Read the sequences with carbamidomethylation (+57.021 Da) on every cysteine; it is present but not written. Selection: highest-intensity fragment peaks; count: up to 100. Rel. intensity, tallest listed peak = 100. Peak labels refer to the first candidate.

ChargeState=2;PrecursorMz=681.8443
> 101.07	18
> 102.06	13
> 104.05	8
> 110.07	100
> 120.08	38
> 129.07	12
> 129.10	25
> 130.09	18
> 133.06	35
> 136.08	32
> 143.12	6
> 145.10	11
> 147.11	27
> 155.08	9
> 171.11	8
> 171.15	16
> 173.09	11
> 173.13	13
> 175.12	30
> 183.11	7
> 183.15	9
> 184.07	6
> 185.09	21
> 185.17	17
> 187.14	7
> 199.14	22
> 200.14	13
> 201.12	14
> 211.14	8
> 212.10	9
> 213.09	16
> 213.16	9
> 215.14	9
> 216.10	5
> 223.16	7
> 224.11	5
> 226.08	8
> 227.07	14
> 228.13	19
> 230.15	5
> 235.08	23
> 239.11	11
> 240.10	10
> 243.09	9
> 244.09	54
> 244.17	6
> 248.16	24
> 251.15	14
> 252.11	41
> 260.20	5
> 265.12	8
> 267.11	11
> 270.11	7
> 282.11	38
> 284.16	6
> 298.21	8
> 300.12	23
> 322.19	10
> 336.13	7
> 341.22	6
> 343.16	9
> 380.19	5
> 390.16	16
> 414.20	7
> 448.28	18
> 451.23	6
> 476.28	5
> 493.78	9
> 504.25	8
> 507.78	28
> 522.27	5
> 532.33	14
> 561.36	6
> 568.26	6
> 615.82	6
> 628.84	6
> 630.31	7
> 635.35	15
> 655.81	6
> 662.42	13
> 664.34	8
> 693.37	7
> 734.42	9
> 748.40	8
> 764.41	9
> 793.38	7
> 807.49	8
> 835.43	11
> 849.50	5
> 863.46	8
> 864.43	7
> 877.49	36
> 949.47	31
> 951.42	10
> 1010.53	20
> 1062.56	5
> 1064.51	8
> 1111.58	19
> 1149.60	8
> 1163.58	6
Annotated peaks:
imm E	102.06
imm H	110.07
imm F	120.08
imm Y	136.08
y1	175.12
a2	224.11
b2-NH3	235.08
b2	252.11
b3-NH3	336.13
y10-H2O++	615.82
y5	635.35
y6	734.42
y7	863.46
y8	1010.53
y9	1111.58
Interpretation: NHTFEVPYLSR (high, 99%)
Elemental formula: C62H91N17O18 | Monoisotopic mass: 1361.6728 Da | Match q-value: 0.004 | Precursor neutral mass: 1361.674 Da | Order taken from the database: N1-H2, P7-S10

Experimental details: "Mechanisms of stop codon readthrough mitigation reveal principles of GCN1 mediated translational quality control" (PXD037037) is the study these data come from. The study's record names Caenorhabditis elegans and Homo sapiens. Digestion was done with trypsin. MS/MS on Q Exactive HF, fragmentation by HCD.